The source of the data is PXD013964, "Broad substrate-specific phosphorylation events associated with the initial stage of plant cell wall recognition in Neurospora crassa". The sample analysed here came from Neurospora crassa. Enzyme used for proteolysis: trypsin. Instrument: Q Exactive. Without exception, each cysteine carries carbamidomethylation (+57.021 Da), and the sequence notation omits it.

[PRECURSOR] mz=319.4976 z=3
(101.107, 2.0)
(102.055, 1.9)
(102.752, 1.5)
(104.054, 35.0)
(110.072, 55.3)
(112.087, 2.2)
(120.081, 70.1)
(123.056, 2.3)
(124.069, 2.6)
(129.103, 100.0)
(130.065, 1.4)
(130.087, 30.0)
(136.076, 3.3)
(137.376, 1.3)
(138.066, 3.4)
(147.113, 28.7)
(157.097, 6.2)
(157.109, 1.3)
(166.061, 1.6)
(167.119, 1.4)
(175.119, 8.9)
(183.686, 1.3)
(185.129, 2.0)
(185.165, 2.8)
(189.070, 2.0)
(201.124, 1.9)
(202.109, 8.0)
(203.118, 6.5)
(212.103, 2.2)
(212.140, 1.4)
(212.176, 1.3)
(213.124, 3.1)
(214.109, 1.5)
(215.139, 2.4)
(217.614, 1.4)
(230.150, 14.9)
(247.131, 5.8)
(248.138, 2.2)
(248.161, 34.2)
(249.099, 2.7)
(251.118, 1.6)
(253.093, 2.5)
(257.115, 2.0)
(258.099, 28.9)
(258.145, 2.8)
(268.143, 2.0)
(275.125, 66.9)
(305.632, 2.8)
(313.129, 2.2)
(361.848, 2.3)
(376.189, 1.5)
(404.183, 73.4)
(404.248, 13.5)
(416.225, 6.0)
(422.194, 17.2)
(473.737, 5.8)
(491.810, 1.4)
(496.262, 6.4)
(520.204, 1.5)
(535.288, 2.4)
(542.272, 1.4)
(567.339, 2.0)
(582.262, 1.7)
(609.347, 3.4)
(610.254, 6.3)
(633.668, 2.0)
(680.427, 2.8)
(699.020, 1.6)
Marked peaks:
147.113,y1
248.161,y2
404.248,y4
535.288,y5
275.125,b2
138.066,b2^2
422.194,b3
610.254,b5
305.632,b5^2
129.103,y1-H2O
130.087,y1-NH3
230.150,y2-H2O
257.115,b2-H2O
404.183,b3-H2O
247.131,a2
582.262,a5
157.097,int. GV
189.070,int. MG
201.124,int. VT
258.145,int. GVT
101.107,immonium K
104.054,immonium M
110.072,immonium H
120.081,immonium F
Peptide candidates: {"HHFMGVTK": 0.99}
Precursor error: +1.2 ppm | Matched intensity: 80% | Bonds covered: 6 of 7 | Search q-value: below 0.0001 | Protein: Phospho-2-dehydro-3-deoxyheptonate aldolase (aro-6, Q7S715) | Precursor neutral mass: 955.471 Da